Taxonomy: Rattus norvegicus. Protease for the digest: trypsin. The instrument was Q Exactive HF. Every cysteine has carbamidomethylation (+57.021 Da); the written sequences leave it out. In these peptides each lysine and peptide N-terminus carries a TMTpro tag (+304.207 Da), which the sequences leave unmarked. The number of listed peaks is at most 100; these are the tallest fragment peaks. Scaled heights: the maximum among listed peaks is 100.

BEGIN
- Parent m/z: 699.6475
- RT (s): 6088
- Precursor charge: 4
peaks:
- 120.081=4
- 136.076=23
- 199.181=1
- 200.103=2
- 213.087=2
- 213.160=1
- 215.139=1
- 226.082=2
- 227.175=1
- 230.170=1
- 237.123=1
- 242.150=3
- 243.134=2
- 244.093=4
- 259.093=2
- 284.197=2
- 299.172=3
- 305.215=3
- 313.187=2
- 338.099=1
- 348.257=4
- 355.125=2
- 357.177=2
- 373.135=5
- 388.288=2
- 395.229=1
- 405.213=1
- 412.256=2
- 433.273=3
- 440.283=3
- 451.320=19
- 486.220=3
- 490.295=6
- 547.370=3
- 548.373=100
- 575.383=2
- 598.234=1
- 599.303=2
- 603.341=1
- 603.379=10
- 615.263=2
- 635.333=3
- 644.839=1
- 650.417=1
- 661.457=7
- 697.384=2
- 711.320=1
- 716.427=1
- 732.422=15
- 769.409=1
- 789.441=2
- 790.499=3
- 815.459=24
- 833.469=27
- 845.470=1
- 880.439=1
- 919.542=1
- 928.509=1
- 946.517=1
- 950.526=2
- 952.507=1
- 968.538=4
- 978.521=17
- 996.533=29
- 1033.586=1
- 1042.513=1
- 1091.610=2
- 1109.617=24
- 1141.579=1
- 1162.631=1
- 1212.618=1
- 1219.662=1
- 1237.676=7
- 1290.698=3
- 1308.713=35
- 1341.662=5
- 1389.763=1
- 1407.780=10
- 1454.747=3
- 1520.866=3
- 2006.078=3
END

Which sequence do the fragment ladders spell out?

Precursor m/z 699.6475 at 4+ works out to 2794.561 Da neutral mass.

y ladder, read from the C-terminal end, beginning with water plus a proton (19.018):
y1 451.320: +432.302 = K(+304.21)
y2 548.373: +97.053 = P
y3 661.457: +113.084 = L/I
y4 790.499: +129.042 = E
y5 919.542: +129.043 = E
y6 1033.586: +114.044 = N
y7 1162.631: +129.045 = E
From the final y ion to the full peptide (MH+): 1632.94 = residues not identified by this step

b ions in order from the N-terminus, measured from a proton (1.007):
b1 433.273: +432.266 = Q with the terminal +304.21
b2 490.295: +57.022 = G
b3 603.379: +113.084 = L/I
b4 732.422: +129.043 = E
b5 833.469: +101.047 = T
b6 996.533: +163.064 = Y
b7 1109.617: +113.084 = L/I
b8 1237.676: +128.059 = Q
b9 1308.713: +71.037 = A
b10 1407.780: +99.067 = V
b11 1520.866: +113.086 = L/I
b ion 2006.078: +485.212 = residues not identified by this step

From b 1520.866, y 1162.631 and the neutral mass: 113.08 = L/I

The matched peptide is QGLETYLQAVILENEELPK, calculated mass 2794.561 Da. The masses do not tell L from I, so that choice is not read from the ladders.

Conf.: confident
Peak labels: 451.320 is y1; 548.373 is y2; 661.457 is y3; 790.499 is y4; 919.542 is y5; 1033.586 is y6; 1162.631 is y7; 433.273 is b1; 490.295 is b2; 603.379 is b3; 732.422 is b4; 833.469 is b5; 996.533 is b6; 1109.617 is b7; 1237.676 is b8; 1308.713 is b9; 1407.780 is b10; 1520.866 is b11; 2006.078 is b15; 815.459 is b5-H2O; 978.521 is b6-H2O; 1091.610 is b7-H2O; 1219.662 is b8-H2O; 1290.698 is b9-H2O; 1389.763 is b10-H2O; 575.383 is a3; 968.538 is a6; 199.181 is int IL-CO; 200.103 is int QA; 213.160 is int VI; 215.139 is int LE-CO; 226.082 is int EN-H2O; 227.175 is int IL; 242.150 is int LQ; 243.134 is int LE; 244.093 is int EN; 259.093 is int EE; 284.197 is int AVI; 299.172 is int QAV; 313.187 is int LQA; 355.125 is int ENE-H2O; 357.177 is int LEN; 373.135 is int ENE; 405.213 is int YLQ; 412.256 is int LQAV; 486.220 is int LENE; 136.076 is imm. Y; 305.215 is cleaved tag